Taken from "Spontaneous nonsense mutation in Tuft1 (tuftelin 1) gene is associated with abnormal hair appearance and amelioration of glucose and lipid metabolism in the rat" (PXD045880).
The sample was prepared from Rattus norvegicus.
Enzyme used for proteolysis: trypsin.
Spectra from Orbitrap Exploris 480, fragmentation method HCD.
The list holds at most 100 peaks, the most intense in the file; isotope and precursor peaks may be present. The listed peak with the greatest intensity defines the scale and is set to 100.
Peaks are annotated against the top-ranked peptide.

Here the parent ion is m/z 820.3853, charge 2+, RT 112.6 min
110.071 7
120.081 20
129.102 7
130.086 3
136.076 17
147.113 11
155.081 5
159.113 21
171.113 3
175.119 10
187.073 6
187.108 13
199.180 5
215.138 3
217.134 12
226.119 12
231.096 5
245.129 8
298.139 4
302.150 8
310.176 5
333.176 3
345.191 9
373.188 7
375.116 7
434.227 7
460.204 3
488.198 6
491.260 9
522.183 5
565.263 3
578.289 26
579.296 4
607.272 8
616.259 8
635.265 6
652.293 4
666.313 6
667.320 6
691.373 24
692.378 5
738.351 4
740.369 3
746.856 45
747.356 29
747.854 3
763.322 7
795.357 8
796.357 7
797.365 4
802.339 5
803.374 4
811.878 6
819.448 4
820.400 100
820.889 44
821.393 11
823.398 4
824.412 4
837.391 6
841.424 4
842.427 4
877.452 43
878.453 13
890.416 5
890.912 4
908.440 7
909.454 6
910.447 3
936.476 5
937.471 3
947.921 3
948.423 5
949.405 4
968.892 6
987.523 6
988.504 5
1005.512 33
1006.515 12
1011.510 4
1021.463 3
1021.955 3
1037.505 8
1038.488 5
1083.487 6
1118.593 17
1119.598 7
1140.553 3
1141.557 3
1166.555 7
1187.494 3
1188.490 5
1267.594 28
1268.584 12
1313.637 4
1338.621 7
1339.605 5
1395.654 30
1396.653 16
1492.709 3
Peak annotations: [(175.119, "y1 +R"), (491.260, "y5"), (578.289, "y6 +S"), (691.373, "y7 +L"), (877.452, "y8 +W"), (1005.512, "y9 +Q"), (1118.593, "y10 +L"), (1267.594, "y11 +C[Methylthio]"), (1338.621, "y12 +A"), (1395.654, "y13 +G"), (1492.709, "y14 +P"), (746.856, "y14++"), (245.129, "b2 +FP"), (302.150, "b3 +G"), (373.188, "b4 +A"), (522.183, "b5 +C[Methylthio]"), (635.265, "b6 +L"), (763.322, "b7 +Q"), (949.405, "b8 +W"), (738.351, "y14-NH3++"), (217.134, "a2"), (345.191, "a4"), (607.272, "a6"), (811.878, "prec-NH3++"), (155.081, "internal PG"), (226.119, "internal PGA"), (375.116, "internal PGAC[Methylthio]"), (488.198, "internal PGAC[Methylthio]L"), (616.259, "internal PGAC[Methylthio]LQ"), (120.081, "imm. F"), (579.296, "y6 iso1"), (692.378, "y7 iso1"), (747.356, "y14++ iso1"), (747.854, "y14++ iso2"), (878.453, "y8 iso1"), (1006.515, "y9 iso1"), (1119.598, "y10 iso1"), (1396.653, "y13 iso1")]
Candidate peptides:
- FPGAC[Methylthio]LQWLSGSTAR (confidence 0.90)
Mods: methylthio (MMTS) blocking on C5; Monoisotopic mass: 1638.7647 Da; Error: -5.3 ppm; Cleavages seen: 11 of 14; Observed mass: 1638.756 Da; Order not shown by the fragments: G11-A14
Probably mixed in: VIHNEFTLGEEC[Methylthio]ELETMTGEK [z=3] - y1 147.113, y3 333.176, y4 434.227, y5 565.263, y6 666.313, b6 740.369, y7 795.357, b7 841.424, y8 908.440